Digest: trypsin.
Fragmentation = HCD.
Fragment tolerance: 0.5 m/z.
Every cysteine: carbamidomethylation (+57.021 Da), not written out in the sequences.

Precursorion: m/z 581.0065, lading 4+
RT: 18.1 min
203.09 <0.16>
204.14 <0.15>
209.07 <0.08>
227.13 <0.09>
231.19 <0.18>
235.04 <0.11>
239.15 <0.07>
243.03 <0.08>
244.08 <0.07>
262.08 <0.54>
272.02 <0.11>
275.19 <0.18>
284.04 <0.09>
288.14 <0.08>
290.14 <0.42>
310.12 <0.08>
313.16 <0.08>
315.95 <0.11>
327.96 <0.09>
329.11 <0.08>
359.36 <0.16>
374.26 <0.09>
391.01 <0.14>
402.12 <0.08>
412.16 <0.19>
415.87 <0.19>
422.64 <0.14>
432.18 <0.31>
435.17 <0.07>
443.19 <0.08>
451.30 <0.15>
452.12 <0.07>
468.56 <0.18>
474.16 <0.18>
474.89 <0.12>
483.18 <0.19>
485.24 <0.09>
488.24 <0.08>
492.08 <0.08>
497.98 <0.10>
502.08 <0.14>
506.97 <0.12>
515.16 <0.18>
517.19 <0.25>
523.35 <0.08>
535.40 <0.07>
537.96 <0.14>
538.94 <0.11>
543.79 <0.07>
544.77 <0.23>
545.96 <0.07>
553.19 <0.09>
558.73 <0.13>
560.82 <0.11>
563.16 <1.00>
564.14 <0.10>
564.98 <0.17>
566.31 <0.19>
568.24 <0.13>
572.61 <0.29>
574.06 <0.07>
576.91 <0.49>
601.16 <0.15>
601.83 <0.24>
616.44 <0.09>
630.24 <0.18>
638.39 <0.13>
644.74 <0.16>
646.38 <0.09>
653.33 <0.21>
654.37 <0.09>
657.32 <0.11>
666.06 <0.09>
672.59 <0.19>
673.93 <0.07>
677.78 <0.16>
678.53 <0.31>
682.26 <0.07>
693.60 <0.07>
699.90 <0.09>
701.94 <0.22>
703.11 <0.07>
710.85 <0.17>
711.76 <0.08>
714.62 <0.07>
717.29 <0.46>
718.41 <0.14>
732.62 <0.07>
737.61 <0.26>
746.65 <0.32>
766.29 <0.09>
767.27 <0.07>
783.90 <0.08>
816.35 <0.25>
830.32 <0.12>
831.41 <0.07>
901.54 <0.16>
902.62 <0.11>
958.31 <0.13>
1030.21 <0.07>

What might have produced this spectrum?
1. CETEGNPHTHEAGALSM(ox)AHAGK (confidence 0.99)

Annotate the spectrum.
ion	m/z
y3	275.19
y4	412.16
y5	483.18
y6	630.24
y7	717.29
y8	830.32
y10	958.31
y11++	515.16
b2	290.14
b3	391.01
b12++	682.26
b13++	710.85
b14++	746.65
b2-H2O	272.02
b4-H2O	502.08
a2	262.08
y9 or y18++	901.54
y7 isotope	718.41
y8 isotope	831.41